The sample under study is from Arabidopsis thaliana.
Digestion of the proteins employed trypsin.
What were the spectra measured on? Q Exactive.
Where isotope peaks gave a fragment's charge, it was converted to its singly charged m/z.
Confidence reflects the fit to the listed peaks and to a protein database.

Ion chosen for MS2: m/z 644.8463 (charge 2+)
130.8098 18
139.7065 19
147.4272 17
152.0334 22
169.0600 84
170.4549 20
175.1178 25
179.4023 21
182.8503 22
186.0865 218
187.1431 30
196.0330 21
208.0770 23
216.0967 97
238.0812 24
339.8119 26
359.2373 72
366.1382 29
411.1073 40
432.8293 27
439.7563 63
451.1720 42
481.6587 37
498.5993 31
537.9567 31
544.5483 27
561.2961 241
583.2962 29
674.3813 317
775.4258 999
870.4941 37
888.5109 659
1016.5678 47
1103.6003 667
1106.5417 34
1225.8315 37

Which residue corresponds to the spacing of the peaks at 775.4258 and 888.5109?
Here the gap is 113.0851, a match for leucine or isoleucine (L/I) with its residue mass of 113.0841.

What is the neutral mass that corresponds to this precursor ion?
It is 1287.678 Da, since (m/z − 1.00728) × 2 gives that value.

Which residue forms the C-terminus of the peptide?
It is arginine (R).

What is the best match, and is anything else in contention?
GQSQLTISDIAR
Posterior probability: 99%

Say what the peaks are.
169.0600  b2-NH3
175.1178  y1
186.0865  b2
216.0967  internal-QS
359.2373  y3
561.2961  y5
674.3813  y6
775.4258  y7
870.4941  y8-H2O
888.5109  y8
1016.5678  y9
1103.6003  y10

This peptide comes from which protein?
Transducin/WD40 repeat-like superfamily protein (TWD40-1, F4J0P2), residues 400 to 411 (other genes whose proteins hold it: 5).

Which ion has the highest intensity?
The signal at m/z 775.4258 corresponds to y7, namely the last 7 residues (TISDIAR), charge 1+.

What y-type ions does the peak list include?
y1, y3, y5, y6, y7, y8, y9 and y10.

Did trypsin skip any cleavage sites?
No missed cleavages.